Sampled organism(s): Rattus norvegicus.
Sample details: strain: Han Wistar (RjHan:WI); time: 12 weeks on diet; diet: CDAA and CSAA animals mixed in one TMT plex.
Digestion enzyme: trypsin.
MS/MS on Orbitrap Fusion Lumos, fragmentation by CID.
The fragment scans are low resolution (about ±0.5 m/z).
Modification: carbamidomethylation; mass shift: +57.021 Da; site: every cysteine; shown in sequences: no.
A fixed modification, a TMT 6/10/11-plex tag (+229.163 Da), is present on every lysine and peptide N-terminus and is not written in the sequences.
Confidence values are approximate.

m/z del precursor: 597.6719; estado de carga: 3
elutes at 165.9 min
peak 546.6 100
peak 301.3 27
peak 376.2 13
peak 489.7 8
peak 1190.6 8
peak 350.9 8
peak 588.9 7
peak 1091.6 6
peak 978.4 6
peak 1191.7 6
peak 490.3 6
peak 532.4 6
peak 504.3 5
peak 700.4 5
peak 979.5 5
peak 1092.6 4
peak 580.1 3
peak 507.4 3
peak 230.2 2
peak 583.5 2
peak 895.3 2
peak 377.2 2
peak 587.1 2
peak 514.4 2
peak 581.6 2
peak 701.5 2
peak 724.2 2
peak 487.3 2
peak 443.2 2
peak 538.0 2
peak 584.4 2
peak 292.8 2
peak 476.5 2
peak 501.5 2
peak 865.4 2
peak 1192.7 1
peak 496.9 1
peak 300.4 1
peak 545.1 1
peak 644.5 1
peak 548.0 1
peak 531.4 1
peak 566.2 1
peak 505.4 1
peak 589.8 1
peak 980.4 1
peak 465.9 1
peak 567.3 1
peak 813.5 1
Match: NSDGDFLIVPQK (prob. 0.99)
PTMs: only the fixed ones
Chemical formula: C75[13C]8H133N17[15N]2O24
Intensity explained: 76%
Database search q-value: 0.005
Organism: Rattus norvegicus
Measured neutral mass: 1789.994 Da
Specificity: one end was not made by the enzyme
Stretches of unproven order: N1-F6
Peak annotations: 301.3 is y3^2 | 350.9 is y4^2 | 376.2 is y1 | 377.2 is y1 13C | 487.3 is y2-NH3 | 489.7 is b7^2 | 504.3 is y2 | 505.4 is y2 13C | 546.6 is b8^2 | 700.4 is y4 | 701.5 is y4 13C | 865.4 is b6 | 978.4 is b7 | 979.5 is b7 13C | 1091.6 is b8 | 1092.6 is b8 13C | 1190.6 is b9 | 1191.7 is b9 13C